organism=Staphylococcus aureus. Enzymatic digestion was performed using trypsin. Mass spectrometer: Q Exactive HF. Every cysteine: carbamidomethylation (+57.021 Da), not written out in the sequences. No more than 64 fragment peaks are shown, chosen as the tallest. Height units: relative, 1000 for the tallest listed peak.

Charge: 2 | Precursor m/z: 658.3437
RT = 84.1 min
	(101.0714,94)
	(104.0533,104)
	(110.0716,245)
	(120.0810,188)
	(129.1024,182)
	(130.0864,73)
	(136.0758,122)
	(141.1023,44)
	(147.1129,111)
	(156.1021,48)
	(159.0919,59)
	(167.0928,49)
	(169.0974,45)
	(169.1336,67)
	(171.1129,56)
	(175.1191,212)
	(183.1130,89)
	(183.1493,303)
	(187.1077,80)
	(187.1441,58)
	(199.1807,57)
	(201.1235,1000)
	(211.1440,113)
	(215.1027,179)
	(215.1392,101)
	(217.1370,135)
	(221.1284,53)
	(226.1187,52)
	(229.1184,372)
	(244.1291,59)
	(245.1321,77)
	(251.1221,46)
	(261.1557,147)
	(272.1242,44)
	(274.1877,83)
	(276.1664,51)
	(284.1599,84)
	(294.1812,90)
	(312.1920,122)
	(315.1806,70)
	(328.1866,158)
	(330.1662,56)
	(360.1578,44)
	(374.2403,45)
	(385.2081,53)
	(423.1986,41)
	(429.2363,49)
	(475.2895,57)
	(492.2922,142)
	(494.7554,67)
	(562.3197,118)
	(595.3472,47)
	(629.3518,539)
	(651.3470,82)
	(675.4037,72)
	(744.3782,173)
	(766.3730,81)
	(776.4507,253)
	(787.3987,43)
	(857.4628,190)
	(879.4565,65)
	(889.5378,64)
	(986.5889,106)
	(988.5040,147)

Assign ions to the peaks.
- y1, 175.12
- y4, 492.29
- y5, 629.35
- y5^2, 315.18
- y6, 744.38
- y7, 857.46
- y7^2, 429.24
- y8, 988.50
- y8^2, 494.76
- b2, 215.10
- b3, 328.19
- a2, 187.11
- internal-DIM, 360.16
- internal-LDHG, 423.20
- imm M, 104.05
- imm H, 110.07
- imm F, 120.08

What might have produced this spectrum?
VDIMLDHGLFR, 0.99
Probable second peptide in the scan: DITPITLSTINK (2+, m/z 658.38): y1 147.11, b2 229.12, y2 261.16, b3 330.17, y3 374.24, y4 475.29, y5 562.32, y6 675.40, y7 776.45, y8 889.54, y9 986.59